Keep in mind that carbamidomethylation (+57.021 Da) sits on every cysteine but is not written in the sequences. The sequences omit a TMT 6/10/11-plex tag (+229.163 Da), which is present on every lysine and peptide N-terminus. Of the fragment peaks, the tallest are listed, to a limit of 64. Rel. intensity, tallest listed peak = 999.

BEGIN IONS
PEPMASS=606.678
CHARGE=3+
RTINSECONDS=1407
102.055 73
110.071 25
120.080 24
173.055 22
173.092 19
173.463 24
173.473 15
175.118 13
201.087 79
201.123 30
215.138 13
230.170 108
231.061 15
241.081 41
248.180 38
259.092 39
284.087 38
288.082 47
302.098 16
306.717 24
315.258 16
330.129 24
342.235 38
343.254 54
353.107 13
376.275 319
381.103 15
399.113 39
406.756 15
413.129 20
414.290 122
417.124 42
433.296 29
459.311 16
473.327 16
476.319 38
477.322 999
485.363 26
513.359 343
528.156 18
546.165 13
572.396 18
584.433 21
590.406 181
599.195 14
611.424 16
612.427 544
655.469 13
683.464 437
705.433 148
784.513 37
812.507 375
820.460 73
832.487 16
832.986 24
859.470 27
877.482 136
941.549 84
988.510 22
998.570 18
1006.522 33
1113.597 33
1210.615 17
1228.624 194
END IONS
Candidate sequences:
  IAVVAEEGDDITK, 99%
Calculated monoisotopic mass: 1817.0188 Da; Intensity explained: 90%; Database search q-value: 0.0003; Species: Chaetomium thermophilum; Measured neutral mass: 1817.012 Da
Identified fragments:
y1 +K	376.275
y2 +T	477.322
y3 +I	590.406
y4 +D	705.433
y5 +D	820.460
y6 +G	877.482
y7 +E	1006.522
b1 +I	343.254
b2 +A	414.290
b3 +V	513.359
b4 +V	612.427
b5 +A	683.464
b6 +E	812.507
b7 +E	941.549
b8 +G	998.570
b9 +D	1113.597
b10 +D	1228.624
y2-H2O	459.311
y3-H2O	572.396
y6-H2O	859.470
y7-H2O	988.510
b10-H2O	1210.615
a1	315.258
a3	485.363
a4	584.433
a5	655.469
a6	784.513
int(GD)	173.055
int(AE-CO)	173.092
int(AE)	201.087
int(IT)	215.138
int(DD)	231.061
int(EE-H2O)	241.081
int(EE)	259.092
int(EGD-H2O)	284.087
int(GDD)	288.082
int(EGD)	302.098
int(AEE)	330.129
int(EGDD)	417.124
imm E	102.055
cleaved tag	230.170

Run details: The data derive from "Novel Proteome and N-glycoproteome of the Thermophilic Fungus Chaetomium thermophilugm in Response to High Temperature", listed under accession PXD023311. The analysed material came from Thermochaetoides thermophila. Proteolysis was carried out with trypsin. Spectra from Q Exactive Plus, fragmentation method HCD.